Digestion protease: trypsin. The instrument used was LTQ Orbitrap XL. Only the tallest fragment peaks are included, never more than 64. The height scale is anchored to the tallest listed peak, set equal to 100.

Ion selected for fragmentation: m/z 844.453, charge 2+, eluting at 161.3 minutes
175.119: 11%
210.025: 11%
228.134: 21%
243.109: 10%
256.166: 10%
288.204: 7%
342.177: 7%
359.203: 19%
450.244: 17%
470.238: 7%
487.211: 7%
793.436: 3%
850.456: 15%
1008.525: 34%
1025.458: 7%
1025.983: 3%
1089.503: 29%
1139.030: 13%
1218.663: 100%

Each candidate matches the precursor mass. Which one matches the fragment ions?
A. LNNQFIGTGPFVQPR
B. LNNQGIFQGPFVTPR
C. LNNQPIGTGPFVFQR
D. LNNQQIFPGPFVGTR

Chosen: C (LNNQPIGTGPFVFQR). Matched ions (b and y): 5 for A, 5 for B, 9 for C and 5 for D.

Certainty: confident
Peaks accounted for:
mz,ion
1218.66,y11
1008.53,y9
228.13,b2
450.24,y3
850.46,y7
175.12,y1
243.11,internal NQ
342.18,b3
470.24,b4
793.44,y6